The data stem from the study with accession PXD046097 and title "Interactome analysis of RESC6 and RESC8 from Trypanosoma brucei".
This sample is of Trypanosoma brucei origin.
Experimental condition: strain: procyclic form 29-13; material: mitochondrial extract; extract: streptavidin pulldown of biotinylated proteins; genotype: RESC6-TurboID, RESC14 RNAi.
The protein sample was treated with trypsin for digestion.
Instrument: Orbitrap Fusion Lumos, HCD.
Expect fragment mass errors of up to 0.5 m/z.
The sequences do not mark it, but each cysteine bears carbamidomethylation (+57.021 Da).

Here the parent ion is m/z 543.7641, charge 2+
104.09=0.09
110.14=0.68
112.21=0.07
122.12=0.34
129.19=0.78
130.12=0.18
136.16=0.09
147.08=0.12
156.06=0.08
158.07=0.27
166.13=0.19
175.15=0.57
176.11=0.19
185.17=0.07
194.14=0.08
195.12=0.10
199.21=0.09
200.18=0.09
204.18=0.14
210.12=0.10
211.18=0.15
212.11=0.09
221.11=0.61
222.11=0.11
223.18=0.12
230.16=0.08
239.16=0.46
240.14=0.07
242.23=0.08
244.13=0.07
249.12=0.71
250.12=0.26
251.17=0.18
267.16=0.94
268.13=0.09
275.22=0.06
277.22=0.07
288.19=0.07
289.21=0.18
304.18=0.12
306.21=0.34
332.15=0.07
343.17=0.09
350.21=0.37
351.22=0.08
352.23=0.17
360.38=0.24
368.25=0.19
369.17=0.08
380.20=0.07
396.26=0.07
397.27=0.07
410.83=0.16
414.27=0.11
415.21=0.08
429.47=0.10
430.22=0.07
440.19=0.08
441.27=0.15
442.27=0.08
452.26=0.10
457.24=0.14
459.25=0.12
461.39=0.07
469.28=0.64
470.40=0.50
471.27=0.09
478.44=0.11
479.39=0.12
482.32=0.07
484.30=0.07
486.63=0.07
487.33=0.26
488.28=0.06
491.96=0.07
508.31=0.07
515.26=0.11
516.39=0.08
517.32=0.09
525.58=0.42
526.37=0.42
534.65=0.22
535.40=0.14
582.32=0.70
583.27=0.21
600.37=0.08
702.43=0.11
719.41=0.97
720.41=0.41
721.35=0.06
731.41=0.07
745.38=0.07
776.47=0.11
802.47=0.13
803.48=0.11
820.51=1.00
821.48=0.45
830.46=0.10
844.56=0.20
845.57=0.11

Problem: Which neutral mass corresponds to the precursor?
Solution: In daltons, 1085.514, from (m/z − 1.00728) × 2.

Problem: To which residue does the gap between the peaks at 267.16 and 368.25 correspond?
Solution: Between the peaks lies a gap of 101.09, matching threonine (T), for which the residue mass is 101.05.

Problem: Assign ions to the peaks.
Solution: 175.15 is y1; 306.21 is y2; 469.28 is y3; 582.32 is y4; 719.41 is y5; 360.38 is y5++; 820.51 is y6; 410.83 is y6++; 479.39 is y7++; 267.16 is b2; 368.25 is b3; 288.19 is y2-H2O; 289.21 is y2-NH3; 452.26 is y3-NH3; 702.43 is y5-NH3; 802.47 is y6-H2O; 249.12 is b2-H2O; 350.21 is b3-H2O; 487.33 is b4-H2O; 600.37 is b5-H2O; 239.16 is a2; 104.09 is immonium M; 110.14 is immonium H; 136.16 is immonium Y; 351.22 is b3-H2O isotope; 488.28 is b4-H2O isotope; 583.27 is y4 isotope; 720.41 is y5 isotope; 821.48 is y6 isotope

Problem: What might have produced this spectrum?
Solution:
1. EHTHLYMR, 99%